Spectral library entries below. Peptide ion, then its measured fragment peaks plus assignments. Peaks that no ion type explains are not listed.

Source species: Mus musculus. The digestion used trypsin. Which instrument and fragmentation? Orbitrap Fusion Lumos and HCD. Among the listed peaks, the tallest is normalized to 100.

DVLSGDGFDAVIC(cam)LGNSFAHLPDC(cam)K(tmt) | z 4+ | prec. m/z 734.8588
120.081:4 imm(F),
133.043:4 imm(C(cam)),
183.113:1 int LS-H2O,
187.072:1 int DA,
187.108:30 a2,
201.124:2 int LS,
209.104:3 int AH,
215.103:14 b2,
223.156:3 int HL-CO,
230.170:6 whole tag,
246.127:7 int IC(cam)-CO,
251.151:4 int HL,
259.104:1 int GNS,
260.088:1 int SGD,
263.103:1 int FD,
274.122:5 int IC(cam),
286.140:2 int DAV,
317.110:1 int SGDG,
320.125:3 int DGF,
322.188:2 int AHL,
328.187:4 b3,
331.142:3 int C(cam)LG,
349.151:1 int NSF,
356.172:2 int FAH,
373.172:2 int LSGD,
374.697:2 y4 2+,
376.276:4 y1,
391.162:2 int GFDA,
415.219:1 b4,
435.152:1 int DGFD,
443.205:2 int SFAH,
499.769:3 y6 2+,
535.289:1 y7 2+,
536.307:24 y2,
651.334:6 y3,
709.354:2 y10 2+,
730.375:1 y4-H2O,
737.871:7 y11 2+,
748.387:100 y4,
791.358:1 b8,
794.412:4 y12 2+,
794.914:5 y12 2+ isotope,
861.471:23 y5,
865.917:2 y13-NH3 2+,
874.427:6 y13 2+,
906.385:2 b9,
922.459:1 y14-NH3 2+,
930.969:3 y14 2+,
931.471:4 y14 2+ isotope,
959.411:3 b10-H2O,
977.422:3 b10,
998.530:12 y6,
1069.567:6 y7,
1076.490:2 b11,
1216.637:2 y8
P(correct): 0.99

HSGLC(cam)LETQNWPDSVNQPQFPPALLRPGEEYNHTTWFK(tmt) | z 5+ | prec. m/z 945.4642
120.081:10 imm(F),
136.076:7 imm(Y),
159.092:33 imm(W),
198.124:5 int QP-CO,
213.087:15 int PD,
225.099:10 b2,
226.119:45 int QP,
230.170:47 whole tag,
282.109:14 int PDS-H2O,
282.120:7 b3,
300.118:14 int PDS,
331.144:9 int GLC(cam),
373.187:20 int PQF,
376.276:70 y1,
523.345:42 y2,
555.236:8 b5,
641.289:17 int PDSVNQ,
668.318:9 b6,
709.424:22 y3,
763.407:15 y17 3+,
795.757:35 y18 3+,
797.360:25 b7,
810.473:30 y4,
911.518:22 y5,
919.810:9 y21 3+,
1008.453:11 b9-H2O,
1026.467:22 b9,
1140.511:50 b10,
1144.606:24 y17 2+,
1184.127:11 y18-H2O 2+,
1184.610:10 y18-NH3 2+,
1193.132:100 y18 2+,
1266.667:21 y19 2+,
1298.591:11 a11,
1326.592:37 b11,
1330.702:9 y20 2+,
1379.222:36 y21 2+,
1737.854:10 y12
P(correct): 0.99

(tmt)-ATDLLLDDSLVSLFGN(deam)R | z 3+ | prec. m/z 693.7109
120.081:12 imm(F),
158.092:5 y1-NH3,
173.128:4 int SL-CO,
175.119:15 y1,
183.112:2 int SL-H2O,
187.108:2 int VS,
199.180:3 int LL-CO,
201.123:6 int SL,
203.066:2 int DS,
227.176:2 int LL,
229.118:6 int DL,
230.170:9 whole tag,
231.061:3 int DD,
272.135:8 y2-H2O,
273.119:4 y2-NH3,
273.212:1 a1,
290.146:9 y2,
298.140:2 int DSL-H2O,
300.082:8 int DDS-H2O,
301.207:4 b1,
316.150:2 int DSL,
318.093:3 int DDS,
330.141:6 y3-NH3,
344.145:6 int LDD,
347.167:11 y3,
402.254:2 b2,
477.209:3 y4-NH3,
494.236:14 y4,
517.282:48 b3,
602.371:4 a4,
607.320:12 y5,
630.366:76 b4,
715.455:8 a5,
743.450:100 b5,
775.409:2 y7-H2O,
776.397:2 y7-NH3,
793.421:41 y7,
856.534:21 b6,
906.505:9 y8,
971.561:14 b7,
993.536:9 y9,
1086.589:13 b8,
1108.562:6 y10,
1145.630:2 a9,
1155.609:29 b9-H2O,
1173.620:13 b9,
1205.578:2 y11-H2O,
1223.592:11 y11,
1268.688:3 b10-H2O,
1318.675:1 y12-H2O,
1336.675:2 y12,
1454.787:2 b12-H2O
P(correct): 0.99